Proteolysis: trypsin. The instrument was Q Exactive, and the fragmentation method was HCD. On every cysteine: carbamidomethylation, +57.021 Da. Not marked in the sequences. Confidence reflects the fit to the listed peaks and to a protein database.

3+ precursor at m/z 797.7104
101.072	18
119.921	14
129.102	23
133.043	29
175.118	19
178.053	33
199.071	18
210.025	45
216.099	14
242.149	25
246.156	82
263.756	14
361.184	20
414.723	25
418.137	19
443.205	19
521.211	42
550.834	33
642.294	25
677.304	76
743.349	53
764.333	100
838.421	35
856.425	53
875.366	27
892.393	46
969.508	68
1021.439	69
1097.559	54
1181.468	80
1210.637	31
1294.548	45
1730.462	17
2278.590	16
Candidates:
* AYAHAQTLLQLCEQSGVCDAR (confidence 99%)
Modifications: only the fixed ones
Calculated monoisotopic mass: 2390.1107 Da
Intensity explained: 82%
Backbone bonds with an ion: 15 of 20
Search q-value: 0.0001
Peak assignments:
101.072	18 [immonium Q]
119.921	14 [n/a]
129.102	23 [n/a]
133.043	29 [immonium C(cam)]
175.118	19 [y(1)]
178.053	33 [n/a]
199.071	18 [n/a]
210.025	45 [n/a]
216.099	14 [int(QS)]
242.149	25 [int(LQ)]
246.156	82 [y(2)]
263.756	14 [n/a]
361.184	20 [y(3)]
414.723	25 [n/a]
418.137	19 [int(CEQ)]
443.205	19 [b(4)]
521.211	42 [y(4)]
550.834	33 [n/a]
642.294	25 [b(6)]
677.304	76 [y(6)]
743.349	53 [b(7)]
764.333	100 [y(7)]
838.421	35 [b(8)-H2O]
856.425	53 [b(8)]
875.366	27 [y(8)-NH3]
892.393	46 [y(8)]
969.508	68 [b(9)]
1021.439	69 [y(9)]
1097.559	54 [b(10)]
1181.468	80 [y(10)]
1210.637	31 [b(11)]
1294.548	45 [y(11)]
1730.462	17 [n/a]
2278.590	16 [n/a]